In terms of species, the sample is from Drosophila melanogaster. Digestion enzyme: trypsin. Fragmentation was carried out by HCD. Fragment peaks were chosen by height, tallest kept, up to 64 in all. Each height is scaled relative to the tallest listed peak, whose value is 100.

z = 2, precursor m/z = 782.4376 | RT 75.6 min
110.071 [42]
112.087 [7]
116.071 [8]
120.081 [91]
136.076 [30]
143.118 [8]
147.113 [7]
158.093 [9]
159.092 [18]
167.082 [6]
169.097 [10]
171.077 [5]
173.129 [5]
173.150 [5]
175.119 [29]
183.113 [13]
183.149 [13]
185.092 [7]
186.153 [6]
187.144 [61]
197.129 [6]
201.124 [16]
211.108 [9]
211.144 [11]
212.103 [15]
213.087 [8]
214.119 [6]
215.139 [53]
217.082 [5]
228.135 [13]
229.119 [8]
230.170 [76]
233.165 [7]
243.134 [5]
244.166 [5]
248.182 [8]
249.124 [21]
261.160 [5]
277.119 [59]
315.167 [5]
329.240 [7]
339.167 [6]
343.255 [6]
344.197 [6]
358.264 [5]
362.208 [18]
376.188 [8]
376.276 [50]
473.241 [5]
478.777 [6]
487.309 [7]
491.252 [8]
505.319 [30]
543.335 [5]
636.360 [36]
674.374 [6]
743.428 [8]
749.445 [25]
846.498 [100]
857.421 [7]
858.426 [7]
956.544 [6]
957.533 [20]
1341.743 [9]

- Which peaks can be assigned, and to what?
  m/z 376.276: y1
m/z 505.319: y2
m/z 636.360: y3
m/z 749.445: y4
m/z 846.498: y5
m/z 215.139: b2
m/z 362.208: b3
m/z 491.252: b4
m/z 358.264: y1-H2O
m/z 487.309: y2-H2O
m/z 956.544: y6-H2O
m/z 957.533: y6-NH3
m/z 478.777: y6-H2O 2+
m/z 197.129: b2-H2O
m/z 344.197: b3-H2O
m/z 473.241: b4-H2O
m/z 187.144: a2
m/z 183.149: PL-CO internal
m/z 201.124: EV-CO internal
m/z 211.108: EV-H2O internal
m/z 211.144: PL internal
m/z 228.135: VQ internal
m/z 229.119: EV internal
m/z 233.165: LF-CO internal
m/z 249.124: FE-CO internal
m/z 261.160: LF internal
m/z 277.119: FE internal
m/z 376.188: FEV internal
m/z 120.081: imm F
m/z 230.170: whole tag

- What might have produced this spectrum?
  1) TLFEVQPLMEK[TMT6plex] (very strong, 99%)

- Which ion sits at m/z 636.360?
  The peak at m/z 636.360 is y3: the last 3 residues (MEK), charge 1+.